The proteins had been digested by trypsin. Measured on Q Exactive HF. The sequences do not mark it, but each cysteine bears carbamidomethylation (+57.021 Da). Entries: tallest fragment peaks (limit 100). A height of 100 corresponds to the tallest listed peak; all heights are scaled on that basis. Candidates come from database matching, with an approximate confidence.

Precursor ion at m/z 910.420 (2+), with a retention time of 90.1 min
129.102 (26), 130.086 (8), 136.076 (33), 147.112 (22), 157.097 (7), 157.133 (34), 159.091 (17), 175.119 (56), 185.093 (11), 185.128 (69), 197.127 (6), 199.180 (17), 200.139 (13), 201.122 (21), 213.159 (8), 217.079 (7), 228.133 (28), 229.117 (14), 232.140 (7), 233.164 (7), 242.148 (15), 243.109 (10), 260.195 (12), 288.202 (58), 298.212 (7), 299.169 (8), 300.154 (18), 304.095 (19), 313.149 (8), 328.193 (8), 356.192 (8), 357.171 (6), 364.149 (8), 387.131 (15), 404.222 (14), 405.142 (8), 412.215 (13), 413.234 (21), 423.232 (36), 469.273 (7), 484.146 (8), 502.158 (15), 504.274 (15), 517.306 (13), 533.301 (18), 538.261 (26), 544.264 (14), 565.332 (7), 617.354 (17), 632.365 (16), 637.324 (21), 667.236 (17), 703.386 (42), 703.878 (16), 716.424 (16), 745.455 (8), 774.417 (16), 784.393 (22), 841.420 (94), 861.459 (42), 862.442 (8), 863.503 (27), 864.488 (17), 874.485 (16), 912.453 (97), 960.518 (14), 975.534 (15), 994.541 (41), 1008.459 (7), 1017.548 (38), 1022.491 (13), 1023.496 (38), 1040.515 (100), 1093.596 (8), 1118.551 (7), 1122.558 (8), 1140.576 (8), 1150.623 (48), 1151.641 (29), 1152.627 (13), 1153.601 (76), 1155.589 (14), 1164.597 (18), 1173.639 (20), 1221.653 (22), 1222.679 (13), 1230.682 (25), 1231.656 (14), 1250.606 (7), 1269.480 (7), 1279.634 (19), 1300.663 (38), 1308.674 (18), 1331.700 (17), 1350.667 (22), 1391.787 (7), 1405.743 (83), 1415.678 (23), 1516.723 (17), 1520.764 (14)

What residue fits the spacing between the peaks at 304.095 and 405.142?
A difference of 101.047 is observed; it matches threonine (T), residue mass 101.048.

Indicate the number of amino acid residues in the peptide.
It has 16 residues.

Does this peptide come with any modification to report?
None to report.

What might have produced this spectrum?
DGMTDFLQAGFVDTFR [firm]

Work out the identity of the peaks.
175.119 y1+, 423.232 y3+, 538.261 y4+, 637.324 y5+, 784.393 y6+, 841.420 y7+, 912.453 y8+, 1040.515 y9+, 1153.601 y10+, 1300.663 y11+, 1415.678 y12+, 1516.723 y13+, 304.095 b3+, 405.142 b4+, 667.236 b6+, 1022.491 y9-H2O+, 1023.496 y9-NH3+, 387.131 b4-H2O+, 502.158 b5-H2O+, 364.149 internal TDF
Likely also present: LALDPSAGVMFVLTDIR [z=2] - 185.128 b2+, 288.202 y2+, 298.212 b3+, 413.234 b4+, 504.274 y4+, 617.354 y5+, 716.424 y6+, 1093.596 y9+, 1150.623 y10+, 1221.653 y11+, 1405.743 y13+, 1520.764 y14+